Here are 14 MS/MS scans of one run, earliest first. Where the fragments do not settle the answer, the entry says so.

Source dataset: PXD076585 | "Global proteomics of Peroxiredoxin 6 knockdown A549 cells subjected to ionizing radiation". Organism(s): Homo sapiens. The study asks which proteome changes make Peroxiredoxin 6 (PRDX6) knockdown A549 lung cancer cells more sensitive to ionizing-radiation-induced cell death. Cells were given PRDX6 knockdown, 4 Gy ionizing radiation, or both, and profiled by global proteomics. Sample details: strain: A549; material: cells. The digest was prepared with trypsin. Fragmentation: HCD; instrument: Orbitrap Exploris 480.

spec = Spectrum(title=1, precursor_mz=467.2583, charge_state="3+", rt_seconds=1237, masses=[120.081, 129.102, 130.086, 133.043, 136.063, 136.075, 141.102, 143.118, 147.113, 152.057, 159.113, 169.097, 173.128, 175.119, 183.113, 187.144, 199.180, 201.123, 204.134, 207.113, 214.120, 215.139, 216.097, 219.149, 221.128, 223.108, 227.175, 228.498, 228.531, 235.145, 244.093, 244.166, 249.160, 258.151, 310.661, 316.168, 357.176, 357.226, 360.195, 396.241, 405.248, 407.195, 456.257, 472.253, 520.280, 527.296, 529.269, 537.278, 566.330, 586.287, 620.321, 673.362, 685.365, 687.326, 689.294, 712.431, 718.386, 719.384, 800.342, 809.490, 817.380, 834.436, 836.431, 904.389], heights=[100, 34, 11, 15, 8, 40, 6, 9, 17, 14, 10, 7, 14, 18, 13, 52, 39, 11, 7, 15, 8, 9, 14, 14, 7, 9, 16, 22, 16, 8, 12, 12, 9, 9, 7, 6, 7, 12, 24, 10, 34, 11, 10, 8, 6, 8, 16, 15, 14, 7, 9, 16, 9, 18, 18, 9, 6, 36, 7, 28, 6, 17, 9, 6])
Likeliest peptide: FSLQDPPN[Deamidated]KKPK
Match probability: 40%
Also possible: something unlisted, probability 60%
Identified fragments:
  120.08 F immonium
  129.10 y1-H2O
  130.09 y1-NH3
  147.11 y1
  207.11 a2
  244.17 y2
  357.18 internal LQD
  405.25 y7(2+)
  566.33 internal PPN[Deamidated]KK
  712.43 y6
  809.49 y7

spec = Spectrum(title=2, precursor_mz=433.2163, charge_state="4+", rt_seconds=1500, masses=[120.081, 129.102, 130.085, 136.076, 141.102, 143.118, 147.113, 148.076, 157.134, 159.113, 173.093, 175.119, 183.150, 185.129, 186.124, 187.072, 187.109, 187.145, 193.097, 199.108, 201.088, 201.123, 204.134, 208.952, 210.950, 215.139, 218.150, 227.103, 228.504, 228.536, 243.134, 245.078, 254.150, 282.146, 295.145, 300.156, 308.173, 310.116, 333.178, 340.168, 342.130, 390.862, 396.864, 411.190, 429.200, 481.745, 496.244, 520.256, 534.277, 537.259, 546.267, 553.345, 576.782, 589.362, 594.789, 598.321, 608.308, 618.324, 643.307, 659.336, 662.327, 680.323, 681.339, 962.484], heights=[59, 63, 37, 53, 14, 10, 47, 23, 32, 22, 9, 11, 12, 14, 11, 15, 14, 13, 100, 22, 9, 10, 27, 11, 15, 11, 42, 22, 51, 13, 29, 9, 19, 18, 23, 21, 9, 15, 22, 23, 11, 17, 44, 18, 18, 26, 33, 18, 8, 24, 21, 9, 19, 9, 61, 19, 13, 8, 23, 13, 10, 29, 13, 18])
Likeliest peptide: EGLELPEDEEEK[Carbamidomethyl]KK
Match probability: 30%
Also possible: EGLELPEDEEEKK[Carbamidomethyl]K, probability 25%; EGLELPEDEEE[Carbamidomethyl]KKK, probability 10%; something unlisted, probability 35%
Localization is not certain.
Identified fragments for the leading candidate:
  129.10 y1-H2O
  130.09 y1-NH3
  147.11 y1
  187.07 b2
  282.15 b3-H2O
  300.16 b3
  342.13 internal PED
  396.86 y9(3+)
  411.19 b4-H2O
  429.20 b4
  481.75 y7(2+)
  534.28 y13(3+)
  537.26 y8-H2O(2+)
  546.27 y8(2+)
  589.36 y4
  594.79 y9(2+)
  962.48 y7

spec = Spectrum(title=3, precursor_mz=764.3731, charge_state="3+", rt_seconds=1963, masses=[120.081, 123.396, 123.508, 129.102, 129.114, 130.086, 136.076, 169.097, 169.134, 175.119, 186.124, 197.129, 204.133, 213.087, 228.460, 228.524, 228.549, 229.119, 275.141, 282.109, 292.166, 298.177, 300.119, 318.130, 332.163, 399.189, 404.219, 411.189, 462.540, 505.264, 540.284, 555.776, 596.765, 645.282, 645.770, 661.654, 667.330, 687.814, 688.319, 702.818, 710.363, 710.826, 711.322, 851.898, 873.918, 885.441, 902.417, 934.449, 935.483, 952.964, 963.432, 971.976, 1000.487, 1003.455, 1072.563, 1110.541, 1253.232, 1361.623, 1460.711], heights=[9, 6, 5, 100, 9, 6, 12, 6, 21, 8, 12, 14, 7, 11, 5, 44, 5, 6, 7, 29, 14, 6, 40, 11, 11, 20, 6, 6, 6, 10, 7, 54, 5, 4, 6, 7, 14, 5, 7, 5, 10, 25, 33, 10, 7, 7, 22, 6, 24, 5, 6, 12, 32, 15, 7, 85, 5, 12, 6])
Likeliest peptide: none found

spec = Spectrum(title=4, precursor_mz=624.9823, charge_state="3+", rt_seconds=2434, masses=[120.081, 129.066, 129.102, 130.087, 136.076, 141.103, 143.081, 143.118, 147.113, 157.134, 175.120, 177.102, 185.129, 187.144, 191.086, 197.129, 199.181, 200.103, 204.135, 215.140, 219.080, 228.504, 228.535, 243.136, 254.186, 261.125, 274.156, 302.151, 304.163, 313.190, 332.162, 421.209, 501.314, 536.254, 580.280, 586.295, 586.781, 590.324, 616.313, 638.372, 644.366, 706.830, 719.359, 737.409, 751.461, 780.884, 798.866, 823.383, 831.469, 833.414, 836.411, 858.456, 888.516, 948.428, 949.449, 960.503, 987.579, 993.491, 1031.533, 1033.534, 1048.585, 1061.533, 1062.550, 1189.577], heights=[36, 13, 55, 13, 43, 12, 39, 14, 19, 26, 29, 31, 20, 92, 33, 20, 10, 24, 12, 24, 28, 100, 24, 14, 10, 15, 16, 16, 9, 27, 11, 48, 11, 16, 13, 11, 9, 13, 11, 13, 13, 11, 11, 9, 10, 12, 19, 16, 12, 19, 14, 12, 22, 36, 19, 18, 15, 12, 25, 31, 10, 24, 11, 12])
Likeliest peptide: IAQLEEQLDNETK[Carbamidomethyl]ER
Match probability: 70%
Also possible: something unlisted, probability 30%
Identified fragments:
  157.13 a2
  175.12 y1
  185.13 b2
  304.16 y2
  313.19 b3
  586.30 y9-H2O(2+)
  586.78 y9-NH3(2+)
  590.32 y4
  719.36 y5
  780.88 y12(2+)
  833.41 y6
  836.41 y13-NH3(2+)
  948.43 y7
  1061.53 y8
  1189.58 y9

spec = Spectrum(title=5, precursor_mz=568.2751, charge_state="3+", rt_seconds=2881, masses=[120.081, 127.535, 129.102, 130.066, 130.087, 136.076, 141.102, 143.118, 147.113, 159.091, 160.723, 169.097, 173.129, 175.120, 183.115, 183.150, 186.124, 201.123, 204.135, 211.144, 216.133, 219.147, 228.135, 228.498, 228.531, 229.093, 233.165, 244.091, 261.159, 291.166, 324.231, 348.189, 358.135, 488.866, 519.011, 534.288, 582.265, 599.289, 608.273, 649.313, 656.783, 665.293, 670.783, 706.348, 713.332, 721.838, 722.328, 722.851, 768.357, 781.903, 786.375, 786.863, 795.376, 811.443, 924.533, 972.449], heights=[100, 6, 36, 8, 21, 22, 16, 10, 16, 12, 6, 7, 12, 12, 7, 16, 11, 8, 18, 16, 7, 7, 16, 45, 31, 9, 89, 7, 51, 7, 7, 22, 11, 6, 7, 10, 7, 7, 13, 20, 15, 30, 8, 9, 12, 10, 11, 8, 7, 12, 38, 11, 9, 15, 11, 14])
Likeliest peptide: IFINNEWHD[Carbamidomethyl]SVSGK
Match probability: 30%
Also possible: something unlisted, probability 70%
Identified fragments:
  120.08 F immonium
  129.10 y1-H2O
  130.09 y1-NH3
  147.11 y1
  159.09 W immonium
  186.12 y2-H2O
  204.14 y2
  228.14 internal IN
  229.09 internal NN
  233.17 a2
  244.09 internal NE
  261.16 b2
  291.17 y3
  358.14 internal NNE
  608.27 y10(2+)
  649.31 y6
  656.78 y11-NH3(2+)
  665.29 y11(2+)
  713.33 y12-NH3(2+)
  721.84 y12(2+)
  768.36 y7-H2O
  786.38 y7
  786.86 y13-NH3(2+)
  795.38 y13(2+)
  972.45 y8

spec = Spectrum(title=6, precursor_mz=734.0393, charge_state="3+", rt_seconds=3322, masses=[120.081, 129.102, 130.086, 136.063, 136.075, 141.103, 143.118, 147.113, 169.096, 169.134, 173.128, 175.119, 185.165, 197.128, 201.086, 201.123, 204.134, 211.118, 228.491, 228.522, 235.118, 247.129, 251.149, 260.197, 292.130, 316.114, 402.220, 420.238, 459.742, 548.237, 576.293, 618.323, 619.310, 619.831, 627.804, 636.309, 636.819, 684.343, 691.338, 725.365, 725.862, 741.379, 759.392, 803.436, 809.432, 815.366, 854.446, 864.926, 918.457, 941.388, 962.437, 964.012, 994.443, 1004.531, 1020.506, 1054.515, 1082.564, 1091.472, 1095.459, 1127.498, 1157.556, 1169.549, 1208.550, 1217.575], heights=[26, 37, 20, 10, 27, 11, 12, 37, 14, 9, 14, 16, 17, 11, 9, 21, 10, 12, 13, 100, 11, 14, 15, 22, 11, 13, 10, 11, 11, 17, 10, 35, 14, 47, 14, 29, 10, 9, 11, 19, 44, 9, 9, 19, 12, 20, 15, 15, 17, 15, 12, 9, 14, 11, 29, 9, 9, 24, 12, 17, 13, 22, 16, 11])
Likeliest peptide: ARPFPDGLAEDIDK[Carbamidomethyl]GEVSAR
Match probability: 70%
Also possible: something unlisted, probability 30%
Identified fragments:
  120.08 F immonium
  175.12 y1
  211.12 b2-NH3
  402.22 y7(2+)
  459.74 y8(2+)
  618.32 y6
  684.34 b6
  741.38 b7
  803.44 y7
  854.45 b8
  864.93 y16(2+)
  918.46 y8
  1054.52 b10
  1169.55 b11

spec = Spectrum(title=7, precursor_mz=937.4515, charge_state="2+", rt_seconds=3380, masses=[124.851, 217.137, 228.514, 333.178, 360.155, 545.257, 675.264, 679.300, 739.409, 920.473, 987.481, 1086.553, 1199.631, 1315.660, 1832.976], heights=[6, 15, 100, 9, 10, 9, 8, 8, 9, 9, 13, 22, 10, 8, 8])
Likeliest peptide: MLDAEDIVNTARPDE[Carbamidomethyl]K
Match probability: 35%
Also possible: something unlisted, probability 65%
Identified fragments:
  217.14 a2
  333.18 y2
  360.16 b3
  545.26 y4
  675.26 b6
  987.48 y8
  1086.55 y9
  1199.63 y10

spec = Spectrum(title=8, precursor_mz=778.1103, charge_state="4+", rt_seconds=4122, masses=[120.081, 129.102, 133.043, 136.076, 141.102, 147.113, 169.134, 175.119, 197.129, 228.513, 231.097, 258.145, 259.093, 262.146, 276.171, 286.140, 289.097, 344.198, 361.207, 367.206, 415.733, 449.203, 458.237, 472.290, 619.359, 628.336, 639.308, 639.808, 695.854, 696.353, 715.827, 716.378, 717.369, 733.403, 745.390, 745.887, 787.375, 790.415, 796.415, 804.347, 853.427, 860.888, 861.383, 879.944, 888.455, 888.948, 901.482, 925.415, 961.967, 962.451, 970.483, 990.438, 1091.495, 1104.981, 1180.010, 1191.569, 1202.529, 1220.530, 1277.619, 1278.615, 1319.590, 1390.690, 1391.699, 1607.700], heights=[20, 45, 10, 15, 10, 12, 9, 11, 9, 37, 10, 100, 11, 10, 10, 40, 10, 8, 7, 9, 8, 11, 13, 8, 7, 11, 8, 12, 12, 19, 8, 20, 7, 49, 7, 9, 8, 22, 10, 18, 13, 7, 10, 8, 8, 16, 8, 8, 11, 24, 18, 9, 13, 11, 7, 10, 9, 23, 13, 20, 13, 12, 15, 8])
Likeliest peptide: KFPVFNPATEEELC[Carbamidomethyl]QVEEGDK[Carbamidomethyl]EDVDK
Match probability: 30%
Also possible: KFPVFNPATEEELC[Carbamidomethyl]QVEEGDKED[Carbamidomethyl]VDK, probability 15%; KFPVFNPATEEELC[Carbamidomethyl]QVEEGD[Carbamidomethyl]KEDVDK, probability 15%; KFPVFNPATEEELC[Carbamidomethyl]QVEEGDKE[Carbamidomethyl]DVDK, probability 15%; something unlisted, probability 25%
Localization is not certain.
Identified fragments for the leading candidate:
  120.08 F immonium
  129.10 y1-H2O
  133.04 C(cam) immonium
  147.11 y1
  276.17 b2
  344.20 internal FPV
  361.21 y3
  367.21 b6(2+)
  415.73 b7(2+)
  458.24 internal PVFN
  472.29 b4
  619.36 b5
  715.83 y12-NH3(2+)
  716.38 b6-NH3
  733.40 b6
  804.35 y13(2+)
  860.89 y14(2+)
  861.38 y14(2+) iso1
  901.48 b8
  925.42 y15(2+)
  962.45 y8
  1091.50 y9
  1104.98 y18(2+)
  1180.01 y20-H2O(2+)
  1202.53 y10-H2O
  1220.53 y10
  1319.59 y11
  1607.70 y13

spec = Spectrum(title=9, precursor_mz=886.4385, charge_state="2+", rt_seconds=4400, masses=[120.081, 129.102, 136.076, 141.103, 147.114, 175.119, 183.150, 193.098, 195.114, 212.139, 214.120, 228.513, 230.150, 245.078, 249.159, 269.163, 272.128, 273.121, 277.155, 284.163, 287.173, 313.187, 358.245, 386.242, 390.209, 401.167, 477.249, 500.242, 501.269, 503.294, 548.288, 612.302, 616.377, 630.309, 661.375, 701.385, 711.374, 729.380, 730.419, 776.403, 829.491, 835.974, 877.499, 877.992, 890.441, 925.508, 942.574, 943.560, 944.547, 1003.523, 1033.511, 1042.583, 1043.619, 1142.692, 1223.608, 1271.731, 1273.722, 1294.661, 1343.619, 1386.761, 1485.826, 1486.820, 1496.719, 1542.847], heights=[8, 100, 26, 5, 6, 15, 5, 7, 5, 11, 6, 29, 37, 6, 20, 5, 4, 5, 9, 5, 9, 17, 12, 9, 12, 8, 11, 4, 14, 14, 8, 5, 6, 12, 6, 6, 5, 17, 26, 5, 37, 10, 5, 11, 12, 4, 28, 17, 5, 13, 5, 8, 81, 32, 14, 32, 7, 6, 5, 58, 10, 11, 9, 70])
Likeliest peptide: unidentified

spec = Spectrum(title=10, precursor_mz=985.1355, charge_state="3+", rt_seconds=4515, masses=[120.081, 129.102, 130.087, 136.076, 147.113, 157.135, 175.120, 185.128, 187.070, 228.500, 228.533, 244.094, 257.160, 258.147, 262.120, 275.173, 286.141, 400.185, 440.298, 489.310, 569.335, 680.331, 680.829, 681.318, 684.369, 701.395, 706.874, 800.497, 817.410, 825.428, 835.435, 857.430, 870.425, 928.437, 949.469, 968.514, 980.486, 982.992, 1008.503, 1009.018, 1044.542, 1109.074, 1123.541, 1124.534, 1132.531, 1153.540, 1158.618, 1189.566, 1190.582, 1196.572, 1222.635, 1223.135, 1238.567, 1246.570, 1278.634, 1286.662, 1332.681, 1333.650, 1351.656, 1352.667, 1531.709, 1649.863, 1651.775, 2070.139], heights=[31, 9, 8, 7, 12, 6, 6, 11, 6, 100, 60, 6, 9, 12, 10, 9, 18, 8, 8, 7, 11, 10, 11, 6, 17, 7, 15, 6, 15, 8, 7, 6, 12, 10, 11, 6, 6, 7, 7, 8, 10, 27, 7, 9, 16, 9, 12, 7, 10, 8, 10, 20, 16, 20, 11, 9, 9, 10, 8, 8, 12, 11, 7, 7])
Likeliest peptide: [Carbamidomethyl]-RLLEDGEDFNLGDALDSSNSMQTIQK
Match probability: 65%
Also possible: something unlisted, probability 35%
Identified fragments:
  120.08 F immonium
  129.10 y1-H2O
  130.09 y1-NH3
  147.11 y1
  244.09 internal GDA
  257.16 y2-H2O
  258.15 y2-NH3
  275.17 y2
  286.14 internal LGD
  400.19 internal NLGD
  440.30 b3
  489.31 y4
  569.34 b4
  680.33 b11(2+)
  680.83 b11(2+) iso1
  684.37 b5
  835.44 y7
  870.43 b7
  949.47 y8
  1123.54 y10
  1124.53 y10 iso1
  1132.53 b9
  1238.57 y11
  1246.57 b10
  1333.65 y12-H2O
  1351.66 y12
  1352.67 y12 iso1
  1531.71 b13

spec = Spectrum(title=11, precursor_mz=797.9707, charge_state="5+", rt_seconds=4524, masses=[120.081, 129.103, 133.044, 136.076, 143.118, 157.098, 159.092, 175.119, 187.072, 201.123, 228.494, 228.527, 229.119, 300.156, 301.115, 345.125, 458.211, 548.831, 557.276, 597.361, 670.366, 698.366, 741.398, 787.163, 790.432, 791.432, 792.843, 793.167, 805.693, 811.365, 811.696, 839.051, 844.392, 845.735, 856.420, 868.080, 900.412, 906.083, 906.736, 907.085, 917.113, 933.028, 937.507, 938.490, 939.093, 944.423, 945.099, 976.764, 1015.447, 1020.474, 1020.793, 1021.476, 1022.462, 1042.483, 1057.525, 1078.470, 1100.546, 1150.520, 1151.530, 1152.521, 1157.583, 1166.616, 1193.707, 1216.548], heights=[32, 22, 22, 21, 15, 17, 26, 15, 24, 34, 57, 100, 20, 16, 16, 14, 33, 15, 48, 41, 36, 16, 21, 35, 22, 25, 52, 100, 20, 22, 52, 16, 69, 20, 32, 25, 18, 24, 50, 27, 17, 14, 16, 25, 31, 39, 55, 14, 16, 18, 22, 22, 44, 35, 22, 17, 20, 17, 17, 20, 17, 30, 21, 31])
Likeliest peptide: SPC[Carbamidomethyl]IVLADADLDNAVEFAH[Carbamidomethyl]HGVFYHQGQC[Carbamidomethyl]C[Carbamidomethyl]IAASR
Match probability: 20%
Also possible: SPC[Carbamidomethyl]IVLADADLDNAVEFAHH[Carbamidomethyl]GVFYHQGQC[Carbamidomethyl]C[Carbamidomethyl]IAASR, probability 20%; SPC[Carbamidomethyl]IVLADADLDNAVEFAHHGVFYH[Carbamidomethyl]QGQC[Carbamidomethyl]C[Carbamidomethyl]IAASR, probability 20%; SPC[Carbamidomethyl]IVLADADLDNAVE[Carbamidomethyl]FAHHGVFYHQGQC[Carbamidomethyl]C[Carbamidomethyl]IAASR, probability 10%; something unlisted, probability 30%
Localization is not certain.
Identified fragments for the leading candidate:
  120.08 F immonium
  133.04 C(cam) immonium
  136.08 Y immonium
  157.10 a2
  175.12 y1
  300.16 internal LAD
  301.12 internal DNA
  345.13 b3
  458.21 b4
  557.28 b5
  670.37 b6
  741.40 b7
  811.37 y20(3+)
  811.70 y20(3+) iso1
  844.39 y21(3+)
  856.42 b8
  868.08 y22(3+)
  900.41 b24(3+)
  906.08 y23(3+)
  944.42 y24(3+)
  1020.47 y26(3+)
  1022.46 y9
  1042.48 b10
  1078.47 y18(2+)
  1150.52 y10
  1151.53 y10 iso1
  1216.55 y20(2+)

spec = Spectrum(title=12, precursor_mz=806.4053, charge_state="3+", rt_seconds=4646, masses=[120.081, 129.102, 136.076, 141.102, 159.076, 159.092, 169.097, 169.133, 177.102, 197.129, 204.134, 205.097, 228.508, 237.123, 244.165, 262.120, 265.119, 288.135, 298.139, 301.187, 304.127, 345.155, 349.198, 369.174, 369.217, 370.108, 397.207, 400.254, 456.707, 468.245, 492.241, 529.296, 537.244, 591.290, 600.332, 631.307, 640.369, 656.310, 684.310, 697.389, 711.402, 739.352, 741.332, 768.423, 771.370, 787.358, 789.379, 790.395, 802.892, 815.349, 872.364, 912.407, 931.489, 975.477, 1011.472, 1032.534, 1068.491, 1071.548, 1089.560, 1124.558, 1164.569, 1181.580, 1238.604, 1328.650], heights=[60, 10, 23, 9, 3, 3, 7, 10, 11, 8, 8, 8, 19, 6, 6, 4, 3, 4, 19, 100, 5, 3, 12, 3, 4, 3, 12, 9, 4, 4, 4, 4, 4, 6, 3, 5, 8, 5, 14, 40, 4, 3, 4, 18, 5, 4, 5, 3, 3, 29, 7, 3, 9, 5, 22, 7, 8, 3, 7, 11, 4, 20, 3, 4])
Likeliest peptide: unassigned

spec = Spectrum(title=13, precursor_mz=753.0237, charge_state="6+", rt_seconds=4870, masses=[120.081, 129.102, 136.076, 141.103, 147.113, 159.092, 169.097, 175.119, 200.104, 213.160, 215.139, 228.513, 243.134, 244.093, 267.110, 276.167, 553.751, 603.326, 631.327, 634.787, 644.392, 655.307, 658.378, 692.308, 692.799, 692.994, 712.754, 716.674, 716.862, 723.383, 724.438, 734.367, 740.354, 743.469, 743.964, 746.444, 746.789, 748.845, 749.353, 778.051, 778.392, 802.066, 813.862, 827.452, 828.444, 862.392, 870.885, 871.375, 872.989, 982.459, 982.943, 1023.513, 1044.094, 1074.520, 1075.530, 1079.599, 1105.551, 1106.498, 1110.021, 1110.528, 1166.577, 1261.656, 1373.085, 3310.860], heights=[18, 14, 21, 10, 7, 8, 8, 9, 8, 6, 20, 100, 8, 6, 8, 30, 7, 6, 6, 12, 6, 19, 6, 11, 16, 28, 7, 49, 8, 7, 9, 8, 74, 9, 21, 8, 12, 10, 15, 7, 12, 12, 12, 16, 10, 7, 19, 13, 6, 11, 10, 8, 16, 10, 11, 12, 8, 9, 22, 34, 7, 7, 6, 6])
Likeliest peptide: HEAFESDLAAHQDRVEQIAAIAQELNELDYYDSHNVN[Deamidated]TR
Match probability: 30%
Also possible: HEAFESDLAAHQDRVEQIAAIAQELNELDYYDSHN[Deamidated]VNTR, probability 10%; HEAFESDLAAHQDRVEQIAAIAQELN[Deamidated]ELDYYDSHNVNTR, probability 10%; HEAFESDLAAHQDRVEQIAAIAQELNELDYYDSHNVNTR selected as M+1, probability 5%; something unlisted, probability 45%
Identified fragments for the leading candidate:
  120.08 F immonium
  136.08 Y immonium
  175.12 y1
  200.10 internal AQ
  215.14 internal EL-CO
  243.13 internal EL
  244.09 internal QD
  267.11 b2
  276.17 y2
  553.75 y9(2+)
  655.31 b17(3+)
  692.80 y11(2+)
  692.99 b18(3+)
  716.67 b19(3+)
  740.35 b20(3+)
  749.35 y12(2+)
  778.05 b21(3+)
  778.39 b21(3+) iso1
  813.86 y13(2+)
  870.89 y14(2+)
  982.46 b17(2+)
  982.94 y16-H2O(2+)
  1074.52 b19(2+)
  1106.50 y9
  1110.02 b20(2+)
  1110.53 b20(2+) iso1
  1166.58 b21(2+)

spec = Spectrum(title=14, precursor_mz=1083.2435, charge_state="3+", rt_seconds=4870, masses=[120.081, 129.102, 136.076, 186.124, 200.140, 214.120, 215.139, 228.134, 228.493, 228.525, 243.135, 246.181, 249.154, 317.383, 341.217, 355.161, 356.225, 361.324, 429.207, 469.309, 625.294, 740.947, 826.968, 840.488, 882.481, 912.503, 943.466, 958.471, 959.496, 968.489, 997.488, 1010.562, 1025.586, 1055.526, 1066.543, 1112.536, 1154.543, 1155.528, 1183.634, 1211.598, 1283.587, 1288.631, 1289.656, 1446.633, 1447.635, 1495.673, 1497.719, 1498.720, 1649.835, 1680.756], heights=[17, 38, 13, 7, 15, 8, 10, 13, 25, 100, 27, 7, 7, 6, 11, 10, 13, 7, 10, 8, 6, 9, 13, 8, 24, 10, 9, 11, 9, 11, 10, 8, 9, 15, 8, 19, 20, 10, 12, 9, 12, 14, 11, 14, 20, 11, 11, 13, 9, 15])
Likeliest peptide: no confident match